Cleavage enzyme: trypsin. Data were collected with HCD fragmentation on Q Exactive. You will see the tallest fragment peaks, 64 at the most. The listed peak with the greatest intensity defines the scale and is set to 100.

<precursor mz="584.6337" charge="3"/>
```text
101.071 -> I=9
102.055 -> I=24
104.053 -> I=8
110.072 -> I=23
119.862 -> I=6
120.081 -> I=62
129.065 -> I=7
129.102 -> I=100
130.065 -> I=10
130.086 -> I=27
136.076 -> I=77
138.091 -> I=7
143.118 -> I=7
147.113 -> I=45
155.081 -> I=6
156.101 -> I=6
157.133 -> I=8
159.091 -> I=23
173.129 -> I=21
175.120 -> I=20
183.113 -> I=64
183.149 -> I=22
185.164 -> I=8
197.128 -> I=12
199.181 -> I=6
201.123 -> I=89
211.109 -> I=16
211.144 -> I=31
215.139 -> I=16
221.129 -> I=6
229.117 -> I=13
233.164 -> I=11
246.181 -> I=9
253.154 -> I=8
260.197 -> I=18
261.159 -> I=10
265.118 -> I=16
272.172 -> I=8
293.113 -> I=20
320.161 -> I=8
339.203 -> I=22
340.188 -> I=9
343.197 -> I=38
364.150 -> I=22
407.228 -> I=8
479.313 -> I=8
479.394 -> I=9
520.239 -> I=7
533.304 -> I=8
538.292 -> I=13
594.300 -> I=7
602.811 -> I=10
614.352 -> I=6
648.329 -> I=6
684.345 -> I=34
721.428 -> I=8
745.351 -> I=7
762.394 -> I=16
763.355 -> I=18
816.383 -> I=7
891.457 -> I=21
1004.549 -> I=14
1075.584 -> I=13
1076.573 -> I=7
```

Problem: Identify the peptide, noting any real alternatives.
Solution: EVGVYEALKDDSWLK
Match confidence: high

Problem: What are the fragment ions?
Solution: 102.055 = a1, 129.102 = y1-H2O, 130.086 = y1-NH3, 136.076 = imm Y, 147.113 = y1, 159.091 = imm W, 201.123 = a2, 211.109 = b2-H2O, 229.117 = b2, 260.197 = y2, 265.118 = int. YE-CO, 293.113 = int. YE, 320.161 = int. GVY, 364.150 = int. YEA, 533.304 = y4, 538.292 = y9++, 594.300 = y10-NH3++, 602.811 = y10++, 648.329 = y5, 684.345 = y11++, 745.351 = y6-H2O, 762.394 = y13++, 763.355 = y6, 891.457 = y7, 1004.549 = y8, 1075.584 = y9

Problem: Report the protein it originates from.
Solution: Malate dehydrogenase, cytoplasmic (MDH1, P40925), residues 206 to 220.

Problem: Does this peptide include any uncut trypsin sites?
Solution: Total missed: 1 (after K9).

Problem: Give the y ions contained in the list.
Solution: y1, y2, y4, y5, y6, y7, y8, y9, y10, y11 and y13.

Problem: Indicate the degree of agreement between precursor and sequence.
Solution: The m/z should be 584.6332 in theory, so the error is +0.9 ppm.